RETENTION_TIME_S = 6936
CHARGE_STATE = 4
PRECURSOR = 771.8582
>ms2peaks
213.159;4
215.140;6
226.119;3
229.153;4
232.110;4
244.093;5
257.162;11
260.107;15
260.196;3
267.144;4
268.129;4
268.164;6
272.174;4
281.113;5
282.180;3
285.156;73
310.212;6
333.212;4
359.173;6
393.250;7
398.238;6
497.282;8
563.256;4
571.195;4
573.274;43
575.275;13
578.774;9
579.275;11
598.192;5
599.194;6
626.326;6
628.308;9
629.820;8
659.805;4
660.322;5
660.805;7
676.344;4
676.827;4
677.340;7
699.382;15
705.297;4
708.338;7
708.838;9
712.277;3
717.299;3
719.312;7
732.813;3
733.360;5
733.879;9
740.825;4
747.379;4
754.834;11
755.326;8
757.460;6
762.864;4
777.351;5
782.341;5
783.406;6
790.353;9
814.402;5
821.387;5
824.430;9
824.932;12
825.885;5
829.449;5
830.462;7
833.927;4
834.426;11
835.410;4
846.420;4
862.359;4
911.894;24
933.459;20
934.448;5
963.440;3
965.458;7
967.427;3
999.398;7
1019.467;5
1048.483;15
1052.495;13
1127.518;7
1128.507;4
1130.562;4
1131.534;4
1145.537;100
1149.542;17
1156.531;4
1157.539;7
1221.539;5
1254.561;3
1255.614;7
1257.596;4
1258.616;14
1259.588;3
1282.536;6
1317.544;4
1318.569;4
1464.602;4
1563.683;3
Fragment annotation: b17(2+) 911.894 | y10 1149.542 | b2 260.107 | y9 1052.495 | y10(2+) 575.275 | y7 834.426 | b13(2+) 754.834 | y13-H2O(2+) 708.838 | b14(2+) 790.353 | y8 965.458 | b12(2+) 719.312 | b3 359.173 | y3-NH3(2+) 215.140 | b15(2+) 825.885 | internal AGD 244.093 | y5 676.344 | y2 333.212 | y6 747.379 | a2 232.110 | b5 563.256 | y10-H2O 1131.534 | y5(3+) 226.119
Possible peptides:
1) VC(cam)VFGDQHHLDEAAAGDIPSMSADDLK(cm)K [likely]
2) VC(cam)VFGDQHHLDEAAAGDIPSMSADDLKK(cm) [long shot]
The doubt is over which residue is modified.

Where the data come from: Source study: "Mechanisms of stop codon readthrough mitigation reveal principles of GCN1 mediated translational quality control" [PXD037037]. Species listed for the study: Caenorhabditis elegans and Homo sapiens. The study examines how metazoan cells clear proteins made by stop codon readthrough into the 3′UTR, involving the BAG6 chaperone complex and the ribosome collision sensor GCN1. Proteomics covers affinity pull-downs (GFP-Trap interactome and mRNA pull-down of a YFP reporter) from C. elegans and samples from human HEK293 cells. The proteins had been digested by trypsin. Spectra from Q Exactive HF, fragmentation method HCD.